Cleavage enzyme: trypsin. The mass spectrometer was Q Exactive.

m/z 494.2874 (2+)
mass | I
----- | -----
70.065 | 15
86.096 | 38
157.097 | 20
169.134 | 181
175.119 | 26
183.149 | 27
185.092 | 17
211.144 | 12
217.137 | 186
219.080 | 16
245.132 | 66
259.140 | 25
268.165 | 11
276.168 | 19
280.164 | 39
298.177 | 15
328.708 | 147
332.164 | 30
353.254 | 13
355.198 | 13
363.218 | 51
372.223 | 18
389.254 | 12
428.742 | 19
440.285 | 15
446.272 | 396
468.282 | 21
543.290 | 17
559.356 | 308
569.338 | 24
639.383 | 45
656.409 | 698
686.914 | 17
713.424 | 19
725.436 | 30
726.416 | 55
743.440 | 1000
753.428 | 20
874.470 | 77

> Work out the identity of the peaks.
70.07 [immonium P] | 86.10 [immonium L/I] | 157.10 [internal SP-CO] | 175.12 [y(1)] | 183.15 [internal PL-CO] | 185.09 [internal SP] | 211.14 [internal PL] | 217.14 [a(2)] | 219.08 [internal MS] | 245.13 [b(2)] | 259.14 [y(2)-NH3] | 268.17 [internal PLG] | 276.17 [y(2)] | 280.16 [internal SPL-H2O] | 298.18 [internal SPL] | 328.71 [y(6) 2+] | 332.16 [b(3)] | 355.20 [internal SPLG] | 363.22 [y(7)-H2O 2+] | 372.22 [y(7) 2+] | 389.25 [y(3)] | 428.74 [y(8)-H2O 2+] | 446.27 [y(4)] | 559.36 [y(5)] | 639.38 [y(6)-NH3] | 656.41 [y(6)] | 725.44 [y(7)-H2O] | 726.42 [y(7)-NH3] | 743.44 [y(7)]

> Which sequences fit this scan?
LMSPLGITR, probability 99%